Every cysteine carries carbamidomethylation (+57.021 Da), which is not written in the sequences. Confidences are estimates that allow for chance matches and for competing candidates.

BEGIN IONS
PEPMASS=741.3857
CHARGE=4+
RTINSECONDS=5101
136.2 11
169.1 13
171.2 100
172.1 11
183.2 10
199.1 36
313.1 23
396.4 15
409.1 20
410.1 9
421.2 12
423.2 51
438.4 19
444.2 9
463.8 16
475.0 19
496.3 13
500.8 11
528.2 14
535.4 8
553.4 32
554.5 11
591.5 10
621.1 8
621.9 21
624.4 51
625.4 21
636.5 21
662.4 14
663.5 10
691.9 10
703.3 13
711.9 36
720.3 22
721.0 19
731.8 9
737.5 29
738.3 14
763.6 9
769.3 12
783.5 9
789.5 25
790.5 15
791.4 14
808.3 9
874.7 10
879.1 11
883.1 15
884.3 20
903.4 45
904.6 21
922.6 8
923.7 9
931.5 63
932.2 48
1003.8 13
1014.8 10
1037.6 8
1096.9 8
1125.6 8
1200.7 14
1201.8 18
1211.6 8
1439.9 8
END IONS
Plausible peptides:
1. VVNPADLAHALPPLDPAAYDNALAGSPHR | 99%
Modified residues: none
Monoisotopic mass: 2961.5097 Da
Precursor mass error: +1.3 ppm
Intensity explained: 45%
Order not fixed by the main ion series: P4-L11, P13-D15, P16-A17, D20-N21, P27-R29
Identified fragments: y3 409.1 | y4 496.3 | y5 553.4 | y6 624.4 | y7 737.5 | y8 808.3 | y10 1037.6 | y11 1200.7 | y12++ 636.5 | y14 1439.9 | y17++ 883.1 | y18++ 931.5 | y26+++ 884.3 | b2 199.1 | b3 313.1 | a2 171.2 | y14++ or y7-NH3 720.3 | Y immonium 136.2 | y5 13C 554.5 | y6 13C 625.4 | y7 13C 738.3

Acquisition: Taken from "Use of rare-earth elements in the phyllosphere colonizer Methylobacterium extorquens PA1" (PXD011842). Sample: Methylorubrum extorquens PA1. Sample conditions: strain: PA1; material: bacterial cells. Protease used: trypsin. Measured on Orbitrap Fusion (HCD). Fragment tolerance: 0.5 m/z.